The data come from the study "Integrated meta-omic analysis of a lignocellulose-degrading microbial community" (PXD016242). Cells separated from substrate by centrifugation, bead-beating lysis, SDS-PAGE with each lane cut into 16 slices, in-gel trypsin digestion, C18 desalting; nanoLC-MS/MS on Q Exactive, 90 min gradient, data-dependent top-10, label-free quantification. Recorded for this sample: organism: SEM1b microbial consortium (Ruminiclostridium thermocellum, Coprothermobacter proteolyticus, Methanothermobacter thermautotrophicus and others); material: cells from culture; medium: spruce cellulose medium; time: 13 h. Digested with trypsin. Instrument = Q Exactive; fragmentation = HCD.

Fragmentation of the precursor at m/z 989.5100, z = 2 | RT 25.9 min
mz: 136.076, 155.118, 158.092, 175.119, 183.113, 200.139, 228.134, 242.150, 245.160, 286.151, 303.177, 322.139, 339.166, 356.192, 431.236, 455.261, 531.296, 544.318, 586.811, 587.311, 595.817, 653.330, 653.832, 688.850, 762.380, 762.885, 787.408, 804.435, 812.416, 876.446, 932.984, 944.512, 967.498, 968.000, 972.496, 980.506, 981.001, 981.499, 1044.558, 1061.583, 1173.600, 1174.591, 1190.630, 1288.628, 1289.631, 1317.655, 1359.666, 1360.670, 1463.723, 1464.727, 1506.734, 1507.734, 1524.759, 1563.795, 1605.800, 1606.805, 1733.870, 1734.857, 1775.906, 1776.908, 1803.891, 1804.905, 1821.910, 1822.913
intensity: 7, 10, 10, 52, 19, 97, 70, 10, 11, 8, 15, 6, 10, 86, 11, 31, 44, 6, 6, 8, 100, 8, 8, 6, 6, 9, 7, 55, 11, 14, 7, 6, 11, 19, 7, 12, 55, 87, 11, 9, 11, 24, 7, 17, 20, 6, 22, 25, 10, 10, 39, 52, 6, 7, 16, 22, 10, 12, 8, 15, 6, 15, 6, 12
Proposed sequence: NIQVFADETRPYLQGAR (prob. 99%)
Precursor mass error: -0.7 ppm
Bonds covered: 12 of 16
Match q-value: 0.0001
Protein's organism: Acetivibrio thermocellus
Precursor neutral mass: 1977.005 Da
Stretches of unproven order: N1-I2, T9-R10, P11-Y12, G15-A16
Ion assignments: Imm-Y = 136.076, y1-NH3 = 158.092, y1 = 175.119, a2 = 200.139, b2 = 228.134, int(IQ) = 242.150, y3-NH3 = 286.151, y3 = 303.177, b3-NH3 = 339.166, b3 = 356.192, y4 = 431.236, b4 = 455.261, y9^2+ = 531.296, y5 = 544.318, y10-H2O^2+ = 586.811, y10-H2O^2+ 13C = 587.311, y10^2+ = 595.817, y11^2+ = 653.330, y11^2+ 13C = 653.832, y12^2+ = 688.850, y13^2+ = 762.380, y13^2+ 13C = 762.885, y7-NH3 = 787.408, y7 = 804.435, prec-H2O^2+ = 980.506, prec-NH3^2+ = 981.001, prec-NH3^2+ 13C = 981.499, y9-NH3 = 1044.558, y9 = 1061.583, y10-NH3 = 1173.600, b10 = 1174.591, y10 = 1190.630, y11-NH3 = 1288.628, y11-NH3 13C = 1289.631, y12-NH3 = 1359.666, y12-NH3 13C = 1360.670, y13-NH3 = 1506.734, y13-NH3 13C = 1507.734, y14-NH3 = 1605.800, y14-NH3 13C = 1606.805, y15-NH3 = 1733.870, a16 = 1775.906, a16 13C = 1776.908, b16 = 1803.891